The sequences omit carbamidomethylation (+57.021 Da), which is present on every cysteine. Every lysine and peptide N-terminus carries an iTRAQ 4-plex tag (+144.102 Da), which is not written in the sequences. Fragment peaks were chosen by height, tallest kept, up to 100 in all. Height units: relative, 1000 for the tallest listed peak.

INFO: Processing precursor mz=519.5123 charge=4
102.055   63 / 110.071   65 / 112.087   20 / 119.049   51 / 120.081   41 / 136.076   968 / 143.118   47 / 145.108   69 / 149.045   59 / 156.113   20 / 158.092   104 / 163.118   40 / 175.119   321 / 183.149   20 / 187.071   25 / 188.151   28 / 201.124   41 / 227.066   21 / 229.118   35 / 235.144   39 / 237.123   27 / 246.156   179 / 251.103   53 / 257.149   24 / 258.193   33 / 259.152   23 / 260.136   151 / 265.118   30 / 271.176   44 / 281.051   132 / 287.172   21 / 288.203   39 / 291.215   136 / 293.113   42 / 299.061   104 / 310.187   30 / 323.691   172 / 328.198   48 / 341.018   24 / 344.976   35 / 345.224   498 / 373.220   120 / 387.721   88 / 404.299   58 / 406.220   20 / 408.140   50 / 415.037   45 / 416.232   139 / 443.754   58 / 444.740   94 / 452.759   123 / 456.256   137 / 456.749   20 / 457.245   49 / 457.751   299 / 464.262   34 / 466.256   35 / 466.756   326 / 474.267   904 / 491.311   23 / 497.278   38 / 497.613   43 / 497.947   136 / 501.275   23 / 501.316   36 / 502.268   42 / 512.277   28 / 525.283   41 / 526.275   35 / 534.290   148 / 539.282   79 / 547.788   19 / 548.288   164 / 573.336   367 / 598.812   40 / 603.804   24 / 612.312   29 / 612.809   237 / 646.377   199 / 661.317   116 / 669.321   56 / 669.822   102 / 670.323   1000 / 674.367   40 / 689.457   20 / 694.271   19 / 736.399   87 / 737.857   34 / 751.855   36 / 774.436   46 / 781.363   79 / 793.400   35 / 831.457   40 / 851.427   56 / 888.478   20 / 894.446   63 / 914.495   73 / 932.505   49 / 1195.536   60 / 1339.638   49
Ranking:
1) NKDQGTYEDYVEGLR, very high, 99%
Modified residues: only the fixed ones
Theoretical neutral mass: 2074.0211 Da
Precursor mass error: -0.5 ppm
Share of listed intensity explained: 70%
Bonds covered: 13 of 14
Species: Mus musculus
Identified fragments:
| m/z | ion |
|---|---|
| 670.323 | b9(2+) |
| 136.076 | imm Y |
| 474.267 | y4 |
| 345.224 | y3 |
| 573.336 | y5 |
| 466.756 | b6(2+) |
| 175.119 | y1 |
| 457.751 | b6-H2O(2+) |
| 612.809 | b8(2+) |
| 646.377 | b3 |
| 323.691 | b3(2+) |
| 548.288 | b7(2+) |
| 416.232 | b5(2+) |
| 456.256 | y4-H2O |
| 661.317 | b9-H2O(2+) |
| 158.092 | y1-NH3 |
| 387.721 | b4(2+) |
| 736.399 | y6 |
| 539.282 | b7-H2O(2+) |
| 914.495 | b6-H2O |
| 145.108 | tag ion |
| 102.055 | imm E |
| 851.427 | y7 |
| 408.140 | internal-YED |
| 932.505 | b6 |
| 457.245 | y4-NH3 |
| 1339.638 | b9 |
| 328.198 | y3-NH3 |
| 774.436 | b4 |
| 271.176 | y2-NH3 |
| 293.113 | internal-YE |
| 201.124 | internal-VE-CO |
| 831.457 | b5 |
| 288.203 | y2 |
| 751.855 | b10(2+) |
| 229.118 | internal-VE |
| 265.118 | internal-TY |
| 237.123 | internal-TY-CO |
| 187.071 | internal-EG |
| 603.804 | b8-H2O(2+) |
| 259.152 | b1 |
| 287.172 | y5(2+) |
| 112.087 | imm R-NH3 |

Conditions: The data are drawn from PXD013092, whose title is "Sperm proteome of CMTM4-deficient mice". The sample was prepared from Mus musculus. The sample: material: sperm; itraq mix: Cmtm4 knockout and wild type. Protease used: trypsin. Instrument | Q Exactive.